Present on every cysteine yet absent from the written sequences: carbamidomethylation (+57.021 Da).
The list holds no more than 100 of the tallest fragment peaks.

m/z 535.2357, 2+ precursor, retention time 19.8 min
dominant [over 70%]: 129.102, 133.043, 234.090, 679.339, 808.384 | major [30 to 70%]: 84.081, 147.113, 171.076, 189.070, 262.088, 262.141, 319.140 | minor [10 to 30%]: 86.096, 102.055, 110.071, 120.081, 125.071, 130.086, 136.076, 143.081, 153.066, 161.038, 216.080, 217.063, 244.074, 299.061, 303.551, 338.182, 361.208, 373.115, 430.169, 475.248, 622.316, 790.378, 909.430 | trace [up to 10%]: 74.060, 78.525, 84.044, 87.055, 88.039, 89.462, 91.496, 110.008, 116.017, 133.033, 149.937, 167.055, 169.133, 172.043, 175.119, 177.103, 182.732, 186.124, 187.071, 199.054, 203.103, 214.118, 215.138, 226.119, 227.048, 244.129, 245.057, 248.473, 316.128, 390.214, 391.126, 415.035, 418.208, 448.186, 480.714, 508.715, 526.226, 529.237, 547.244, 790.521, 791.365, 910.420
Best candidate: CTEGFNVDK
Chance of being right: 99%
Modified residues: only the fixed ones
Formula: C44H68N12O17S
Explained intensity: 66%
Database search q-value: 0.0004
Organism: Homo sapiens
Order not shown by the fragments: none
Assignments:
* 133.043 = a1+
* 234.090 = a2+
* 129.102 = y1-H2O+
* 679.339 = y6+
* 808.384 = y7+
* 262.141 = y2+
* 147.113 = y1+
* 84.081 = immonium K-NH3
* 262.088 = b2+
* 319.140 = int(GFN)
* 475.248 = y4+
* 361.208 = y3+
* 790.378 = y7-H2O+
* 909.430 = y8+
* 120.081 = immonium F
* 244.074 = b2-H2O+
* 102.055 = immonium E
* 130.086 = y1-NH3+
* 622.316 = y5+
* 373.115 = b3-H2O+
* 87.055 = immonium N
* 418.208 = int(GFNV)
* 526.226 = precursor-H2O++
* 791.365 = y7-NH3+
* 84.044 = immonium E-H2O
* 448.186 = int(EGFN)
* 187.071 = int(EG)
* 244.129 = y2-H2O+
* 74.060 = immonium T
* 186.124 = int(NV-CO)
* 214.118 = int(NV)
* 391.126 = b3+
* 88.039 = immonium D

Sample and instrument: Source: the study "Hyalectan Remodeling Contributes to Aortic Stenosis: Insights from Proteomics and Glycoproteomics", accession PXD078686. The material is from Homo sapiens. Recorded for this sample: material: aortic valve leaflet; extract: 4 M guanidine hydrochloride extract (core matrisome), deglycosylated. Proteolysis: trypsin. The mass spectrometer used was Q Exactive HF, with HCD as the fragmentation method.